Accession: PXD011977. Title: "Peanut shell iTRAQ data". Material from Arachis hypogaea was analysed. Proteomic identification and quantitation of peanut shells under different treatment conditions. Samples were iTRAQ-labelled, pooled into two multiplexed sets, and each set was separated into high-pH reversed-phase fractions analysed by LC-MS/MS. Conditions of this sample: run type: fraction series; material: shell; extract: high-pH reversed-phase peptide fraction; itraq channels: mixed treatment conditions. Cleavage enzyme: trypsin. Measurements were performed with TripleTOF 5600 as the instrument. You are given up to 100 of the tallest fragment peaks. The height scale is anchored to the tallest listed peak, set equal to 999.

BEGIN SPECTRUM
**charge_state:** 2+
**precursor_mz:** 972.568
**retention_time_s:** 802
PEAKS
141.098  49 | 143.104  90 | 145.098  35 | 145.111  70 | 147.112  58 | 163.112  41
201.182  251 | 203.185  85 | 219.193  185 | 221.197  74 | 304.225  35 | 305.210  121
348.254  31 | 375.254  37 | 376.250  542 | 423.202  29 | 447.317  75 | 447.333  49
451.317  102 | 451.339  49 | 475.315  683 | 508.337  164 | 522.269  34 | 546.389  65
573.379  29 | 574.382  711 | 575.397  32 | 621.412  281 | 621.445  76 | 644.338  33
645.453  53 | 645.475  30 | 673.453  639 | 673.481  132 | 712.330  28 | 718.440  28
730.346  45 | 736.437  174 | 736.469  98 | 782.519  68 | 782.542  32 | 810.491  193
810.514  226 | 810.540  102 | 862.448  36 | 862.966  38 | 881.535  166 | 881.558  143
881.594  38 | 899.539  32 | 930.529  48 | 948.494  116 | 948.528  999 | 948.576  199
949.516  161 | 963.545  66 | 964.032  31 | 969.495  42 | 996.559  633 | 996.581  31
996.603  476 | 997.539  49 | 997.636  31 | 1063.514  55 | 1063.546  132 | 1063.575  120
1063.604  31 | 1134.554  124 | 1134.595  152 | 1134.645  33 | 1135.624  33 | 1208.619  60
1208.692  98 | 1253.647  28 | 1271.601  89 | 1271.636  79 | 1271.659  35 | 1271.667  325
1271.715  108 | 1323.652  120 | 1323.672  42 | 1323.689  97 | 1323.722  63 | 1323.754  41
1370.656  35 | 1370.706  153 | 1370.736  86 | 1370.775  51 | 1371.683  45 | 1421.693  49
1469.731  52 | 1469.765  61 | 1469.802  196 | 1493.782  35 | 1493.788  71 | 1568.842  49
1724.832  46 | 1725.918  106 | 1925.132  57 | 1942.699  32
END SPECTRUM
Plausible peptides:
1. (itraq8)-AVVVHADPDDLGK(itraq8) [very high]
PTMs: an iTRAQ 8-plex tag on the N-terminus and an iTRAQ 8-plex tag on K13 | Calculated monoisotopic mass: 1943.0937 Da | Explained intensity: 49% | Backbone bonds with an ion: 11 of 12 | Observed mass: 1943.121 Da
Peaks accounted for:
- 305.210: intact tag
- 348.254: a1
- 376.250: b1
- 447.317: a2
- 451.317: y1
- 475.315: b2
- 508.337: y2
- 546.389: a3
- 574.382: b3
- 621.412: y3
- 673.453: b4
- 718.440: y4-H2O
- 736.437: y4
- 782.519: a5
- 810.514: b5
- 881.558: b6
- 930.529: y6-H2O
- 948.528: y6
- 963.545: precursor-H2O^2
- 964.032: precursor-NH3^2
- 996.581: b7
- 1063.546: y7
- 1134.595: y8
- 1253.647: y9-H2O
- 1271.659: y9
- 1323.689: b10
- 1370.736: y10
- 1469.802: y11
- 1493.788: b12
- 1568.842: y12